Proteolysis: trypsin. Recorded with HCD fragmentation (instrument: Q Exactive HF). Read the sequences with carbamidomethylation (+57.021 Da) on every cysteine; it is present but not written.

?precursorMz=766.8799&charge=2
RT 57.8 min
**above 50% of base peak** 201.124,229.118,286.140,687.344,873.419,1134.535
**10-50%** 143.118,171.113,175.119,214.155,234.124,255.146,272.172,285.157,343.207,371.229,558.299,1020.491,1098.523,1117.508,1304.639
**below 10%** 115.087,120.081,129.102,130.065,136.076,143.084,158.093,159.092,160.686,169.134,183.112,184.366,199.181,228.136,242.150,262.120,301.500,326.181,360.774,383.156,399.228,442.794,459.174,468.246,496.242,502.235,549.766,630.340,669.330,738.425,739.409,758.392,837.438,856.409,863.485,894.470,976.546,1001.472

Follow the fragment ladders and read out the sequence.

The precursor ion (m/z 766.8799, charge 2+) has a neutral mass of 1531.745 Da.

y ions in order from the C-terminus, measured from water plus a proton (19.018):
y1 175.119: +156.101 = R
y2 272.172: +97.053 = P
y3 343.207: +71.035 = A
y5 558.299: +215.092 = maybe N + T, or Q + S; order not shown
y6 687.344: +129.045 = E
y7 873.419: +186.075 = W
y8 1020.491: +147.072 = F
y9 1134.535: +114.044 = N
y11 1304.639: +170.104 = maybe A + V, or G + L/I; order not shown
Step from the last y ion to MH+: 228.11 = maybe D + L/I, or E + V; order not shown

The b ladder begins at 1.007 (a proton) and is read from the N-terminus:
b2 229.118: +228.111 = maybe D + L/I, or E + V, or M + P; order not shown
b3 286.140: +57.022 = G
b4 399.228: +113.088 = L/I

What the steps support is [228.111 Da]GLNFWE[215.092 Da]APR; they leave the rest open. Leu and Ile weigh the same, so both are written L.

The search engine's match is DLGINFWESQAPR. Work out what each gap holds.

228.111 = DL (calculated 228.111)
215.092 = SQ (calculated 215.091)
Whole peptide: calculated 1531.742 Da, measured 1531.745.

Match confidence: very strong
Peak annotations:
| m/z | ion |
|---|---|
| 120.081 | imm F |
| 143.118 | int LG-28 |
| 158.093 | y1-17 |
| 159.092 | imm W |
| 171.113 | int LG |
| 175.119 | y1 |
| 201.124 | a2 |
| 228.136 | int IN |
| 229.118 | b2 |
| 234.124 | int NF-28 |
| 255.146 | y2-17 |
| 262.120 | int NF |
| 272.172 | y2 |
| 285.157 | int GIN |
| 286.140 | b3 |
| 326.181 | y3-17 |
| 343.207 | y3 |
| 371.229 | a4 |
| 399.228 | b4 |
| 496.242 | b5-17 |
| 502.235 | y8-17(2+) |
| 558.299 | y5 |
| 669.330 | y6-18 |
| 687.344 | y6 |
| 873.419 | y7 |
| 1020.491 | y8 |
| 1117.508 | y9-17 |
| 1134.535 | y9 |
| 1304.639 | y11 |
Apparently also in the isolation window: DIDDLMLGCGLPGGEQGNNLGR/3 at m/z 767.69, with b4 459.174, y7 758.392, y10 1001.472, y11 1098.523